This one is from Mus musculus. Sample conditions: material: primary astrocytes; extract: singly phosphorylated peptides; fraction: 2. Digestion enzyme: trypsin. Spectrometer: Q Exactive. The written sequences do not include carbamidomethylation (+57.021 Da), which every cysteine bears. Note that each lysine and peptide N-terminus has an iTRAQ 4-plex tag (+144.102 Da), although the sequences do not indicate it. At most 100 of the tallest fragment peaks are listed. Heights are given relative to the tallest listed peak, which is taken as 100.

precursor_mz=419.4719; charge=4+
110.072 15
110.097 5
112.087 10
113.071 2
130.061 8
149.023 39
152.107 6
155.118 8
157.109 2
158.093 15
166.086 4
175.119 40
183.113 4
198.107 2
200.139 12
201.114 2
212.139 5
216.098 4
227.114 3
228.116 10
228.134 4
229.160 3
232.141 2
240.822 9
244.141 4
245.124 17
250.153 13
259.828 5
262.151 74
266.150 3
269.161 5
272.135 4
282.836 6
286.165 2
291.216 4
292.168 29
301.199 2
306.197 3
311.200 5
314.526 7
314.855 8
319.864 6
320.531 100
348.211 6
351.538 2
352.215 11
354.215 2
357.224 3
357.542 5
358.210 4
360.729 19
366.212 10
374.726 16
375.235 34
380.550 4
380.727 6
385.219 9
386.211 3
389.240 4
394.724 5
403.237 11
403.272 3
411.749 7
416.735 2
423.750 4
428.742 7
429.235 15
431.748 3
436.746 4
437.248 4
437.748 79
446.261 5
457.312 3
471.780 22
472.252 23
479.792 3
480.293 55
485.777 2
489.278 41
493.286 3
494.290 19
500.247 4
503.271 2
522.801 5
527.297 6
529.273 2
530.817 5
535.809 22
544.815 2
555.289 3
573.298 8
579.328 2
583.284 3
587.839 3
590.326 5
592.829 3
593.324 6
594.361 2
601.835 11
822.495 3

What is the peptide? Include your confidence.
{"RRPGHGS(+79.97)LTNISR": "high, 99%"}

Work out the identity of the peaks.
175.119 -> y1; 262.151 -> y2; 375.235 -> y3; 489.278 -> y4; 590.326 -> y5; 457.312 -> b2; 229.160 -> b2^2; 306.197 -> b4^2; 374.726 -> b5^2; 250.153 -> b5^3; 403.237 -> b6^2; 269.161 -> b6^3; 157.109 -> y1-H2O; 158.093 -> y1-NH3; 244.141 -> y2-H2O; 245.124 -> y2-NH3; 357.224 -> y3-H2O; 358.210 -> y3-NH3; 472.252 -> y4-NH3; 573.298 -> y5-NH3; 594.361 -> b4-NH3; 366.212 -> b5-NH3^2; 394.724 -> b6-NH3^2; 437.748 -> b7-H3PO4^2; 494.290 -> b8-H3PO4^2; 544.815 -> b9-H3PO4^2; 601.835 -> b10-H3PO4^2; 200.139 -> internal-NI-CO; 216.098 -> internal-TN; 228.134 -> internal-NI; 110.072 -> Imm-H; 112.087 -> Imm-R-NH3

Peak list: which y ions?
y1, y2, y3, y4 and y5.